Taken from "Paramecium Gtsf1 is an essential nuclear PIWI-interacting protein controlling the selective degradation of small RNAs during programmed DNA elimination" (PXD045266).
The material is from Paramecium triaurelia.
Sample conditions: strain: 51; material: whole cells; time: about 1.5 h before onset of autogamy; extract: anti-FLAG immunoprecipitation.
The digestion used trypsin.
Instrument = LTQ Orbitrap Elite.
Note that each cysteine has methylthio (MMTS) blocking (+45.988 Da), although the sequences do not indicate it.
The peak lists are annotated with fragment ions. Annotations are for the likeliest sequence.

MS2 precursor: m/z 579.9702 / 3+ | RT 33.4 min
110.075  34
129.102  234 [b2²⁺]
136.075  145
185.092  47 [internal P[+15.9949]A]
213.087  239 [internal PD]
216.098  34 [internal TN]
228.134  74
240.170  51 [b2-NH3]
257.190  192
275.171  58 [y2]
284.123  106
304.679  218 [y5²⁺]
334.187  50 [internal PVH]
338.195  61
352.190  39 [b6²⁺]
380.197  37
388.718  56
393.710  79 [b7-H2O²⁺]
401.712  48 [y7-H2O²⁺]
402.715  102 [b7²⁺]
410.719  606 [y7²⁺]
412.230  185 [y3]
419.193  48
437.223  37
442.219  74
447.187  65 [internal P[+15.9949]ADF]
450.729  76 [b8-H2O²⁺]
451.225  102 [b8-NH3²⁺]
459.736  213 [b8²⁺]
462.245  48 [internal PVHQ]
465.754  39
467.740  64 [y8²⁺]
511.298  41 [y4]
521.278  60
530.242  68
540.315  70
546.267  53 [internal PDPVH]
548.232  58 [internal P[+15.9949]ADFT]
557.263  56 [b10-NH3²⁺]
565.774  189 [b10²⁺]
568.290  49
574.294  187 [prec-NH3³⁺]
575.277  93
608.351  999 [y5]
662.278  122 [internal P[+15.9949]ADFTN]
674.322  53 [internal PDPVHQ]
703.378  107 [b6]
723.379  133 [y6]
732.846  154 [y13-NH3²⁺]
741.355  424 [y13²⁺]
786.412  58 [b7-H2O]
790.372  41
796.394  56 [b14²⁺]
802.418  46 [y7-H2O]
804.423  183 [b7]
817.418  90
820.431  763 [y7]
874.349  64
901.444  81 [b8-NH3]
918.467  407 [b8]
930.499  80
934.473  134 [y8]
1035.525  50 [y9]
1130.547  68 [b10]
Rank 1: KKP[+15.9949]ADFTNPDPVHQK
Confidence in the match: tentative, 55%
Runners-up: none